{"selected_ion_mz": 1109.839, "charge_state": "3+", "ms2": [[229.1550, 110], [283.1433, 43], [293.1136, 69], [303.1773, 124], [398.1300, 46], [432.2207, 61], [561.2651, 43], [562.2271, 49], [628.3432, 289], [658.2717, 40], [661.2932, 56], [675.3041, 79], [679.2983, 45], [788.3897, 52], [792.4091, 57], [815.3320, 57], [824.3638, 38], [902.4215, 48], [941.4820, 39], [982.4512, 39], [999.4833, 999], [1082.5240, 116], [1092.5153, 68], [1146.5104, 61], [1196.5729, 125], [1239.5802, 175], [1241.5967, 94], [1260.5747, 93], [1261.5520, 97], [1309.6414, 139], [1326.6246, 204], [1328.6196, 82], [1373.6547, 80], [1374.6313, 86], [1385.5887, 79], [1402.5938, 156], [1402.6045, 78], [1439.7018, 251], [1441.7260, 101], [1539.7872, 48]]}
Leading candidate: ADNNFNK[+27.9949]EQQNAFYEILNM[+15.9949]PNLNEEQR - 90%
Mods: formylation on K7 and oxidation on M19; Molecular formula: C141H211N41O51S; Calculated mass: 3326.4898 Da; Matched intensity: 69%; Protein: Immunoglobulin G-binding protein A (spa, P38507); Precursor neutral mass: 3326.495 Da
Assignments:
293.11,int. YE
303.18,y2
398.13,b4-NH3
432.22,y3
561.27,y4
562.23,b5
658.27,y5-NH3
675.30,y5
788.39,y6
815.33,b7-NH3
902.42,y7
982.45,y8-NH3
999.48,y8
1082.52,y9-CH4SO
1146.51,y9
1196.57,y10-CH4SO
1239.58,y20-H2O^2+
1260.57,y10
1261.55,b21-H2O^2+
1309.64,y11-CH4SO
1326.62,y21^2+
1373.65,y11
1374.63,y22-H2O^2+
1385.59,b12-NH3
1402.59,b12

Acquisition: Sample source (organism): Rattus norvegicus. Experimental condition: material: bone marrow mesenchymal stem cells (lysate); pull-down: anti-IPO7 antibody; extract: immunoprecipitate. Enzyme used for proteolysis: trypsin. Source instrument: Q Exactive. Fragment peaks have been charge-reduced to 1+ wherever their charge could be determined.